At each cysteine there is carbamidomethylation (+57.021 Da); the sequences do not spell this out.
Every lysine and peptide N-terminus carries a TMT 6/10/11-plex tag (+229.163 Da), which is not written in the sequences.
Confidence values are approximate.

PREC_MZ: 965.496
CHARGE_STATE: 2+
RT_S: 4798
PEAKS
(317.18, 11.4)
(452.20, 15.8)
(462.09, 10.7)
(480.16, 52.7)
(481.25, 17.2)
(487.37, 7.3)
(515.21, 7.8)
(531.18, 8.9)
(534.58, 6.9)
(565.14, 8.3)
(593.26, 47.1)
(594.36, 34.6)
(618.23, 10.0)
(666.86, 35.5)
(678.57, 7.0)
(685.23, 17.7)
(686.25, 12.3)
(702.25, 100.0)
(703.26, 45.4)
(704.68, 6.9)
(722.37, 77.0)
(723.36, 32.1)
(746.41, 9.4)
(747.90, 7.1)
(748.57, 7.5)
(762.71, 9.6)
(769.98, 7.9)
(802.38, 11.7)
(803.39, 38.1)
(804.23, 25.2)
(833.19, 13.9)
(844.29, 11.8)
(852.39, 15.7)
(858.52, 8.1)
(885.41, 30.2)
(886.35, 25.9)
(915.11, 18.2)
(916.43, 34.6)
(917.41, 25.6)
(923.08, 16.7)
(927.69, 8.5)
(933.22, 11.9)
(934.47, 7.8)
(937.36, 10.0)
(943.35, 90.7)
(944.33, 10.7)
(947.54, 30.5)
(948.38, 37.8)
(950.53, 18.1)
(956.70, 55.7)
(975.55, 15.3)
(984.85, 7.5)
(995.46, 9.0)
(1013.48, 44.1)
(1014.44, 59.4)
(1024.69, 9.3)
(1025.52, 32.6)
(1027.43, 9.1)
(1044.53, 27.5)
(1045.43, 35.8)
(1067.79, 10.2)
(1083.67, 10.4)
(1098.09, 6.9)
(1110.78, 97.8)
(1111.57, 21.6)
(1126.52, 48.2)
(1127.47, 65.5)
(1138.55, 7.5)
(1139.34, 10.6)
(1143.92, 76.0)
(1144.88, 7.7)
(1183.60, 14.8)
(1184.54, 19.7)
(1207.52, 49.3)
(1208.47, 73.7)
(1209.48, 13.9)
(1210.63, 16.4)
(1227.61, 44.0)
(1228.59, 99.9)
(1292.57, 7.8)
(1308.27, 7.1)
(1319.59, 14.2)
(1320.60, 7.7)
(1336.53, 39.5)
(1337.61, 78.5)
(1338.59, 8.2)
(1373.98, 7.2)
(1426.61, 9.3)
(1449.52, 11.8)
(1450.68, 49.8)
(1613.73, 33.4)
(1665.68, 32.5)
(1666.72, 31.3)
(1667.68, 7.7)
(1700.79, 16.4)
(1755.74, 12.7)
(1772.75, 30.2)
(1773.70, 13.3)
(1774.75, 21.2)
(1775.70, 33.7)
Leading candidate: SYIEYQLTPTNTN[Deamidated]R
Conf.: 60%
Competing matches: SYIEYQ[Deamidated]LTPTNTNR (15%); SYIEYQLTPTN[Deamidated]TNR (15%)
The doubt is over which residue is modified.
Species: Homo sapiens
Observed mass: 1928.977 Da
Marked peaks for the leading candidate: y8 = 917.41; y9 = 1045.43; y10 = 1208.47; y11 = 1337.61; y12 = 1450.68; y13 = 1613.73; b1 = 317.18; b2 = 480.16; b3 = 593.26; b4 = 722.37; b5 = 885.41; b6 = 1013.48; b7 = 1126.52; b8 = 1227.61; b13 = 1755.74; y6-H2O = 685.23; y9-H2O = 1027.43; y11-H2O = 1319.59; b6-H2O = 995.46; b8-NH3 = 1210.63; a2 = 452.20; a3 = 565.14; precursor-H2O++ = 956.70; b2 isotope = 481.25; b4 isotope = 723.36; y10 isotope = 1209.48; y11 isotope = 1338.59

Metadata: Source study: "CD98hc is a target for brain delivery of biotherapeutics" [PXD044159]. The sample was taken from Homo sapiens. Protein cleavage by trypsin. How were the spectra acquired? On Orbitrap Fusion, using CID. Expect fragment mass errors of up to 0.5 m/z.